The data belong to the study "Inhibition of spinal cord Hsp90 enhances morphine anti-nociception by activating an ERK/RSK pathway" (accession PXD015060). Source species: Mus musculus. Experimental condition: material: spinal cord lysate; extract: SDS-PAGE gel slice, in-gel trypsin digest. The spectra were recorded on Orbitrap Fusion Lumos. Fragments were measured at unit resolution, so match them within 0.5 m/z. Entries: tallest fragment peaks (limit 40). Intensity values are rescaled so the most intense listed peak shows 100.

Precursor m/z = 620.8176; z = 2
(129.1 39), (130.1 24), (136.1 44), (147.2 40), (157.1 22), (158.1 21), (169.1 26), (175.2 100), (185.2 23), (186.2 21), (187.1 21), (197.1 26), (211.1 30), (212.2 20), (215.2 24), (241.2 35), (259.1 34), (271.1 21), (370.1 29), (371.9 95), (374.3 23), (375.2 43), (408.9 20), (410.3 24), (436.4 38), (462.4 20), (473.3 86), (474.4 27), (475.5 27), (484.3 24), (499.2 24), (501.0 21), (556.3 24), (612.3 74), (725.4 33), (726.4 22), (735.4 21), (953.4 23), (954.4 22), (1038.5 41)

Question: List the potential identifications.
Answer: (-17.03)-QEEELRGQIR
Confidence: 99%

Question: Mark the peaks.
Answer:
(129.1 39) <n/a>, (130.1 24) <n/a>, (136.1 44) <n/a>, (147.2 40) <n/a>, (157.1 22) <y1-H2O>, (158.1 21) <n/a>, (169.1 26) <n/a>, (175.2 100) <y1>, (185.2 23) <n/a>, (186.2 21) <n/a>, (187.1 21) <n/a>, (197.1 26) <n/a>, (211.1 30) <n/a>, (212.2 20) <n/a>, (215.2 24) <n/a>, (241.2 35) <b2>, (259.1 34) <n/a>, (271.1 21) <y2-NH3>, (370.1 29) <b3>, (371.9 95) <y6++>, (374.3 23) <n/a>, (375.2 43) <n/a>, (408.9 20) <n/a>, (410.3 24) <n/a>, (436.4 38) <y7++>, (462.4 20) <n/a>, (473.3 86) <y4>, (474.4 27) <y4 iso1>, (475.5 27) <n/a>, (484.3 24) <n/a>, (499.2 24) <b4>, (501.0 21) <y8++>, (556.3 24) <y9-H2O++>, (612.3 74) <n/a>, (725.4 33) <n/a>, (726.4 22) <n/a>, (735.4 21) <n/a>, (953.4 23) <b8>, (954.4 22) <n/a>, (1038.5 41) <n/a>

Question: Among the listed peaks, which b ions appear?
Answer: b2, b3, b4 and b8.

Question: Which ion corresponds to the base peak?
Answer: m/z 175.2 is due to y1, that is, the last residue (R), charge 1+.